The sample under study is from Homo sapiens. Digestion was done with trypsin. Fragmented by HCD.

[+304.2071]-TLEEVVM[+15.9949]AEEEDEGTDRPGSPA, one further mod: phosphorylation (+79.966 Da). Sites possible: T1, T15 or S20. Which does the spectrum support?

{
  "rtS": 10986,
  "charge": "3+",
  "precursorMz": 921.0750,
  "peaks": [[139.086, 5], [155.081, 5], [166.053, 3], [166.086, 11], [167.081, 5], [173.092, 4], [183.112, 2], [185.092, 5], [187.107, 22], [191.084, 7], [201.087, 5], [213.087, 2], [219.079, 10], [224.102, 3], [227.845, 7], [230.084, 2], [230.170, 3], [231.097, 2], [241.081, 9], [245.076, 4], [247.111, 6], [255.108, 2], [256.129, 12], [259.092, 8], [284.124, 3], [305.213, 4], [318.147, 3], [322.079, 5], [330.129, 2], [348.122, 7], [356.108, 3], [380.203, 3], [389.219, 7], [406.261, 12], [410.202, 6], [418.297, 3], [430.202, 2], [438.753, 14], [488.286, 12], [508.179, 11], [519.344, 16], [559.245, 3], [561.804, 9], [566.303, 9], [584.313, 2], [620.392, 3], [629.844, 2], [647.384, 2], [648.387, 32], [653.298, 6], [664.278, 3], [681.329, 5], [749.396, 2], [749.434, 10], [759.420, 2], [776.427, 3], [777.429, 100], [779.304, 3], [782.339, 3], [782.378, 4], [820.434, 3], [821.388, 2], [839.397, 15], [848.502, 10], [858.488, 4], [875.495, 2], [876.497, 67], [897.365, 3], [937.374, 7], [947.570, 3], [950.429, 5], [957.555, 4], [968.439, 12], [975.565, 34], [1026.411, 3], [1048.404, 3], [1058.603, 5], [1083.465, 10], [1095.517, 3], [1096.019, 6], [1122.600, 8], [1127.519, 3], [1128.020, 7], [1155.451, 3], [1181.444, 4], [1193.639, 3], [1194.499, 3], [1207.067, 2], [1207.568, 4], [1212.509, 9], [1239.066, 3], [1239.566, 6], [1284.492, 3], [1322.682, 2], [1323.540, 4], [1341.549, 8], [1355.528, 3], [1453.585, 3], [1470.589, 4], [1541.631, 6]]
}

The peptide is [+304.2071]-TLEEVVM[+15.9949]AEEEDEGTDRPGS[+79.9663]PA, with the modification on S20. With the modification on S20 there is a fit to y_5+ at 508.179, y_6+ at 664.278 and y_7+ at 779.304; with it on T15 there is not. Fits S20, not T1: b_4+ at 777.429, b_5+ at 876.497 and b_6+ at 975.565.

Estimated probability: 0.99
Ions assigned:
777.43 → b_4+
876.50 → b_5+
975.57 → b_6+
648.39 → b_3+
187.11 → y_2+
519.34 → b_2+
839.40 → y_9-H3PO4+
968.44 → y_10-H3PO4+
256.13 → y_3-H3PO4+
406.26 → b_1+
508.18 → y_5+
219.08 → internal-M[+15.9949]A
1083.47 → y_11-H3PO4+
749.43 → a_4+
848.50 → a_5+
1212.51 → y_12-H3PO4+
241.08 → internal-EE-H2O
566.30 → y_6-H3PO4+
1341.55 → y_13-H3PO4+
1122.60 → b_7+
259.09 → internal-EE
191.08 → internal-M[+15.9949]A-CO
348.12 → internal-M[+15.9949]AE
1128.02 → b_17++ iso1
937.37 → y_9+
410.20 → y_5-H3PO4+
247.11 → internal-VM[+15.9949]
1541.63 → y_15-H3PO4+
1239.57 → b_20-H3PO4++ iso1
322.08 → internal-PGS[+79.9663]
681.33 → y_7-H3PO4+
201.09 → internal-AE
155.08 → internal-PG
1058.60 → b_7-CH4SO+
782.38 → y_8-H3PO4+
1181.44 → y_11+
1470.59 → y_14-H3PO4+
957.56 → b_6-H2O+
173.09 → internal-AE-CO
858.49 → b_5-H2O+
305.21 → tag ion
245.08 → internal-ED
620.39 → a_3+
664.28 → y_6+
779.30 → y_7+
947.57 → a_6+
1193.64 → b_8+
1127.52 → b_17++
318.15 → internal-VM[+15.9949]A
1239.07 → b_20-H3PO4++
1048.40 → y_10-H2O+
231.10 → internal-EE-CO
330.13 → internal-AEE
759.42 → b_4-H2O+
430.20 → internal-GTDR
1322.68 → b_9+